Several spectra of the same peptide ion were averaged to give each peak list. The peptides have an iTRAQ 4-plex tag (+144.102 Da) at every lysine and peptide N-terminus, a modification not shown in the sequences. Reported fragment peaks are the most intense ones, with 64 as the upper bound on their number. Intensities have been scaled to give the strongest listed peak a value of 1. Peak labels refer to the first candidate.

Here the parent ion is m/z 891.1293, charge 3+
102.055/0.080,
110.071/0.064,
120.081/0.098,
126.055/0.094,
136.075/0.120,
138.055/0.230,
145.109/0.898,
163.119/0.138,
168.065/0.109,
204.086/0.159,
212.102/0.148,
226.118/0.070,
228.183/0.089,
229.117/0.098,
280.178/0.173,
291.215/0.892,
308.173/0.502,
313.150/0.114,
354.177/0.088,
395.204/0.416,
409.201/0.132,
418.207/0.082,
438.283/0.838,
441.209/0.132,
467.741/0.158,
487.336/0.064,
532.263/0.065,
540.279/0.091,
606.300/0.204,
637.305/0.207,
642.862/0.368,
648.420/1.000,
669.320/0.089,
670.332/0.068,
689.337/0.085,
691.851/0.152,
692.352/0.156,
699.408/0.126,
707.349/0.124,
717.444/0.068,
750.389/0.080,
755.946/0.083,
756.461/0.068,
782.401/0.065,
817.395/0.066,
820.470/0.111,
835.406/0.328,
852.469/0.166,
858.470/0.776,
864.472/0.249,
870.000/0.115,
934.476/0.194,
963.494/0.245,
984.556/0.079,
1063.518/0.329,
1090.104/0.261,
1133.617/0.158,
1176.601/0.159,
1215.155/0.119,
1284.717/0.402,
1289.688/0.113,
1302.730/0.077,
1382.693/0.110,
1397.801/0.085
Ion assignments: 291.215 [y1 +K]; 438.283 [y2 +F]; 648.420 [y4 +PI]; 1382.693 [y10]; 691.851 [y10^2+]; 308.173 [b1 +Y]; 395.204 [b2 +S]; 606.300 [b4 +PN]; 707.349 [b5 +T]; 835.406 [b6 +Q]; 934.476 [b7 +V]; 1063.518 [b8 +E]; 1176.601 [b9 +I]; 1289.688 [b10 +L]; 717.444 [y5-H3PO4]; 1284.717 [y10-H3PO4]; 642.862 [y10-H3PO4^2+]; 1397.801 [y11-H3PO4]; 699.408 [y11-H3PO4^2+]; 755.946 [y12-H3PO4^2+]; 820.470 [y13-H3PO4^2+]; 870.000 [y14-H3PO4^2+]; 984.556 [y16-H3PO4^2+]; 1090.104 [y18-H3PO4^2+]; 1133.617 [y19-H3PO4^2+]; 689.337 [b5-H2O]; 817.395 [b6-H2O]; 963.494 [b16-H3PO4^2+]; 280.178 [a1]; 858.470 [precursor-H3PO4^3+]; 212.102 [internal PN]; 226.118 [internal PQ]; 229.117 [internal VE]; 313.150 [internal PNT]; 441.209 [internal PNTQ]; 540.279 [internal PNTQV]; 669.320 [internal PNTQVE]; 102.055 [Imm-E]; 120.081 [Imm-F]; 136.075 [Imm-Y]; 145.109 [intact tag]; 670.332 [internal PNTQVE isotope]; 692.352 [y10^2+ isotope]
Top candidate: YSPNTQVEILPQGRES(+79.97)PIFK
Posterior probability: 99%
Modifications: phosphorylation on S16 | Formula: C112[13C]6H188N29[15N]2O37P | Explained intensity: 81% | Bonds covered: 12 of 19 | Source protein: Macrophage-capping protein (Capg, P24452) | Protein positions: 326-345 | Species: Mus musculus | Residues the ladder does not order: P3-N4, P11-S16, P17-I18

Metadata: The biological material was derived from Mus musculus. Fragmentation was carried out by HCD.